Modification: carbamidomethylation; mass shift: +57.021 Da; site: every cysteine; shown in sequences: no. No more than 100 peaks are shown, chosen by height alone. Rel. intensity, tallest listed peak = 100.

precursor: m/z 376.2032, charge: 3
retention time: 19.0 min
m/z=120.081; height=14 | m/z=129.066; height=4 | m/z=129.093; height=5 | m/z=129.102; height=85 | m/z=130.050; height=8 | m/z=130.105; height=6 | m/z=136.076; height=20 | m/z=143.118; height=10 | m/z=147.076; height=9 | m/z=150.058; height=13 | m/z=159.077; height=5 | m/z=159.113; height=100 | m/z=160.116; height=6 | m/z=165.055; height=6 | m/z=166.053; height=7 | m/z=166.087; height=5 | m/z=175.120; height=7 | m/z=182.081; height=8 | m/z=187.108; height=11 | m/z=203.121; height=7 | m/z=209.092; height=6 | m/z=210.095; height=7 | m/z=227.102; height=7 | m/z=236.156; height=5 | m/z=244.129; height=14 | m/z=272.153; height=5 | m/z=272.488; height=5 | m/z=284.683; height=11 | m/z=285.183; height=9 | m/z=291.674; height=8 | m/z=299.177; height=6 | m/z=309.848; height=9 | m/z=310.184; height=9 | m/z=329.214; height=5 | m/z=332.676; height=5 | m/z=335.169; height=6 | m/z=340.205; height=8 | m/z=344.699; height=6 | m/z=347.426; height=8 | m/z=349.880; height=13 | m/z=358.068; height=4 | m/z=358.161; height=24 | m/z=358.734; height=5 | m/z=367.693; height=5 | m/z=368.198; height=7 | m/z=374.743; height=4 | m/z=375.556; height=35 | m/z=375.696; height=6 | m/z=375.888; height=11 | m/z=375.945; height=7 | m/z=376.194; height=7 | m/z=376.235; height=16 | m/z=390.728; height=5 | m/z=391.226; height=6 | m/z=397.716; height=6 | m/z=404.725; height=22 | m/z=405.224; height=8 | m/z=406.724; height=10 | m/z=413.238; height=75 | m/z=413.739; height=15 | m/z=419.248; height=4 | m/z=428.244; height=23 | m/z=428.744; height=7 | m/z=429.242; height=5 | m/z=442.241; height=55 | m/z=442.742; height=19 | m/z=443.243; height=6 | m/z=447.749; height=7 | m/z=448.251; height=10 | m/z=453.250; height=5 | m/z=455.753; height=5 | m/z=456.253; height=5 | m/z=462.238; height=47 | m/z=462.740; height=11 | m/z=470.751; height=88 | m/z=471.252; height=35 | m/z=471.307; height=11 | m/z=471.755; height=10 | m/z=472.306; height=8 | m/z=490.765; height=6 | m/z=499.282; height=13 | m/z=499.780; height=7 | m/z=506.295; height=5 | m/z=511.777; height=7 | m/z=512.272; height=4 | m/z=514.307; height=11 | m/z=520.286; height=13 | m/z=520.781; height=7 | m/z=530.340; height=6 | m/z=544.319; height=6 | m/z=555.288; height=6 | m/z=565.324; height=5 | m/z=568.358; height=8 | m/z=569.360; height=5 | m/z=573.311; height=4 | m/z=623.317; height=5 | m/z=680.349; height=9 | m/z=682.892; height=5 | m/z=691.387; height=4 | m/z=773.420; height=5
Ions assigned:
y1 +Q 147.08
y2 +P 244.13
y7++ 413.24
y8++ +D 470.75
y9++ +V 520.29
b2 +SV 187.11
b7++ 406.72
b8++ +A 442.24
b9++ +P 490.77
y1-H2O 129.07
y1-NH3 130.05
y2-NH3 227.10
y7-NH3++ 404.73
y8-NH3++ 462.24
y9-NH3++ 511.78
b7-H2O++ 397.72
a2 159.11
a2 M+1 160.12
y7-NH3++ M+1 405.22
y7++ M+1 413.74
b8++ M+1 442.74
b8++ M+2 443.24
y8-NH3++ M+1 462.74
y8++ M+1 471.25
y8++ M+2 471.76
Candidate: SVDTRRPAPQ
Match probability: 99%
Modifications: none
Elemental formula: C46H79N17O16
Monoisotopic mass: 1125.5891 Da
Mass error: -1.2 ppm
Cleavages seen: 6 of 9
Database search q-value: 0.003
Cleavage: one end was not made by the enzyme
Stretches of unproven order: T4-P7

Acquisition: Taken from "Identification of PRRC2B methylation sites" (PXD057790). The biological material was derived from Homo sapiens. The study asks whether arginines in the RG-rich regions of the human RNA-binding protein PRRC2B are methylated. HA-tagged PRRC2B was immunoprecipitated from transfected HEK 293T cells, digested with chymotrypsin and analysed by LC-MS/MS to map methylated arginines. The peptides come from proteins digested with chymotrypsin. MS instrument: Q Exactive | fragmentation: HCD.